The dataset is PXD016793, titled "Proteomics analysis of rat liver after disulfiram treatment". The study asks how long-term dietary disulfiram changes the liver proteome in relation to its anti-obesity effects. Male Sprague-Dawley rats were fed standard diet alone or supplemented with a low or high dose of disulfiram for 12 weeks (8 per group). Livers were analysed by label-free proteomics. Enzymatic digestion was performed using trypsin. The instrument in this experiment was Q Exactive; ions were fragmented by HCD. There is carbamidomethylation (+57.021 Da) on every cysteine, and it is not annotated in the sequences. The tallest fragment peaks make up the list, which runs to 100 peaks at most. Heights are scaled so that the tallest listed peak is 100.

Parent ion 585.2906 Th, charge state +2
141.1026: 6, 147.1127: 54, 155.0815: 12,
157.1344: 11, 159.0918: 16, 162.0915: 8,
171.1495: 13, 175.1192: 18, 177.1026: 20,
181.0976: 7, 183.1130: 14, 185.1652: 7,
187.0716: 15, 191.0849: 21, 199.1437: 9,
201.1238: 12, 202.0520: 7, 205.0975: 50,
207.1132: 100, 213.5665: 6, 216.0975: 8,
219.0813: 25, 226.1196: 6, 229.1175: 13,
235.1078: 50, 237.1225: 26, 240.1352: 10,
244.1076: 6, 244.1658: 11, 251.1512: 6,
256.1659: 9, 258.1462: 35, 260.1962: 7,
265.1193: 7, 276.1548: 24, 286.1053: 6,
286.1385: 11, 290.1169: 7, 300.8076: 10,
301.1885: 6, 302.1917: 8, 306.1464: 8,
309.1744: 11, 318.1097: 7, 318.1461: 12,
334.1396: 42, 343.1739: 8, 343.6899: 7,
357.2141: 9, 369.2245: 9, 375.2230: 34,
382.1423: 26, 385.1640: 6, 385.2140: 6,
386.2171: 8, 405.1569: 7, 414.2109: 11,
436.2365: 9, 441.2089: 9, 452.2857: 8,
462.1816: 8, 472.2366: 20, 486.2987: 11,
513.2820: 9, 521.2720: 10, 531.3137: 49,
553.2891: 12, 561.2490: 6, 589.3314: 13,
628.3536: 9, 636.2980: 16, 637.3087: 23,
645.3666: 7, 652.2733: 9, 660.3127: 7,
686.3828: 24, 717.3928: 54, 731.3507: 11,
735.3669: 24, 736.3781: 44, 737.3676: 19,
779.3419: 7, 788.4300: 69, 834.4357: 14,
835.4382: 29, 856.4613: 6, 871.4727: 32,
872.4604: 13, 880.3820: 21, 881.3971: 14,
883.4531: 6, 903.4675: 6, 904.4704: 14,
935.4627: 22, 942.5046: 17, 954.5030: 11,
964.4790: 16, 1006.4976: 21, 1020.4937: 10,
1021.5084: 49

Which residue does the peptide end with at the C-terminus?
Lysine, written K.

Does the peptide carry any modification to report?
The answer is yes: oxidation on M3.

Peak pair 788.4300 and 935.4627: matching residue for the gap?
The gap equals 147.0327 and corresponds to methionine (M) with oxidation, which has a residue mass of 147.0354.

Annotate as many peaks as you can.
y1 147.1127, y2 276.1548, y3 375.2230, y5 531.3137, y6 717.3928, y7 788.4300, y8 935.4627, y9 1006.4976, b2 235.1078, b3 382.1423, y2-H2O 258.1462, y3-H2O 357.2141, y9-CH4SO 942.5046, b3-CH4SO 318.1461, b7-CH4SO 731.3507, a2 207.1132, p-CH4SO++ 553.2891, internal GVV 256.1659, internal AM[Oxidation]A 290.1169, internal WGV 343.1739, internal M[Oxidation]AW 405.1569, internal AWGV 414.2109, internal M[Oxidation]AWG 462.1816, imm(W) 159.0918

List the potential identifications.
YAM[Oxidation]AWGVVEK - highly likely

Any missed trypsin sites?
The peptide contains none.